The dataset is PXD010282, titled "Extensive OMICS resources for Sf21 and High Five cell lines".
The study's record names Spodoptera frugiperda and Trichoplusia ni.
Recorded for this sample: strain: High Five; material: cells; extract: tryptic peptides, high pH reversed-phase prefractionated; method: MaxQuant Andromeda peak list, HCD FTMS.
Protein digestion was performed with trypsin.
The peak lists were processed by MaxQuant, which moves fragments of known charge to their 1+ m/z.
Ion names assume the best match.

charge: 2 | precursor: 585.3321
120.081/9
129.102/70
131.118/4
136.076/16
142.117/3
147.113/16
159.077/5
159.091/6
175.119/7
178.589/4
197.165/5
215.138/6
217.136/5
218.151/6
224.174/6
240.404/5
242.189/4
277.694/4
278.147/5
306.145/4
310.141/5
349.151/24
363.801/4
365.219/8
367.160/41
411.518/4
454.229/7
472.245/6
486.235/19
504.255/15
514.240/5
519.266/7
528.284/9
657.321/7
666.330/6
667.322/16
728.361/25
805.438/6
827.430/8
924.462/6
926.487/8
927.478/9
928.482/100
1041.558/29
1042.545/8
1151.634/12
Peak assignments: [(120.081, "imm F"), (129.102, "y1-H2O+"), (136.076, "imm Y"), (147.113, "y1+"), (215.138, "internal-LT"), (218.151, "y2+"), (224.174, "b2-H2O+"), (242.189, "b2+"), (365.219, "y3+"), (528.284, "y4+"), (657.321, "y5+"), (728.361, "y6+"), (805.438, "b7+"), (827.430, "y7+"), (928.482, "y8+"), (1041.558, "y9+")]
Proposed sequence: KLTVAEYFAK - firm
Calculated mass: 1168.6492 Da; Bond coverage: 9 of 9; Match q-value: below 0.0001; Taxon: Trichoplusia ni